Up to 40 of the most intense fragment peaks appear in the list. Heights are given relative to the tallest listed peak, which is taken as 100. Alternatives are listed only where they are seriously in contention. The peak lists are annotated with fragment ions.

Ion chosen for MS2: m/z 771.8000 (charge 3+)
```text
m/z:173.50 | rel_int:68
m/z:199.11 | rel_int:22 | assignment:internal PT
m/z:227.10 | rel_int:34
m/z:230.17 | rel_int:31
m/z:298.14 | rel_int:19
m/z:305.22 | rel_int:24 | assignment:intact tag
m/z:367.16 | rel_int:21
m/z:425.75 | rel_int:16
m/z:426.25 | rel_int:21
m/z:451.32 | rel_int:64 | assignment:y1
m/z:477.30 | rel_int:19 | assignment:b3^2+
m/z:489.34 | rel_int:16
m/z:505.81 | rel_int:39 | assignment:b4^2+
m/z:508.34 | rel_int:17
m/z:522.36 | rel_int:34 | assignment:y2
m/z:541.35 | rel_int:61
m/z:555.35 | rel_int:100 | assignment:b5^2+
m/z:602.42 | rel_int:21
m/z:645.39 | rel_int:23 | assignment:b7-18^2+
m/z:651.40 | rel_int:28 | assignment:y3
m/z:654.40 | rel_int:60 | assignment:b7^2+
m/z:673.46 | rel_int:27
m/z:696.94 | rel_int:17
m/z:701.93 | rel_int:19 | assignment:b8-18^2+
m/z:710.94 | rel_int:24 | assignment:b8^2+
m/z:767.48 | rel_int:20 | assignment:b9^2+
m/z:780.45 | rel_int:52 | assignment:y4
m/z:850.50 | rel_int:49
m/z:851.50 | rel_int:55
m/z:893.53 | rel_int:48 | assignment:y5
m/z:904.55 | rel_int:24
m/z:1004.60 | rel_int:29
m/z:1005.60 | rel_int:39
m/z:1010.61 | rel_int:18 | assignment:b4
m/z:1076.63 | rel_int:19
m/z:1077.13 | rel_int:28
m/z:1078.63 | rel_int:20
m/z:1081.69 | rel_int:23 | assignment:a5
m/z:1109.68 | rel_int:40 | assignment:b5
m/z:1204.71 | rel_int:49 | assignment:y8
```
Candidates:
#1 (tmtpro)-K(tmtpro)SEGVPTILEEAK(tmtpro), probability 0.99
Chemical formula: C85[13C]21H180N18[15N]6O31
Calculated monoisotopic mass: 2312.3773 Da
Explained intensity: 53%
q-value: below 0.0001
Source protein: Protein diaphanous homolog 1 (Diaph1, O08808)
Protein positions: 1236-1248
Species: Mus musculus

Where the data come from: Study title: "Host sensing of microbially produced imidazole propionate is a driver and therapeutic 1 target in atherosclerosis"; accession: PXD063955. Sample from Mus musculus. The digesting enzyme was trypsin. Fragmentation: HCD; instrument: Orbitrap Fusion.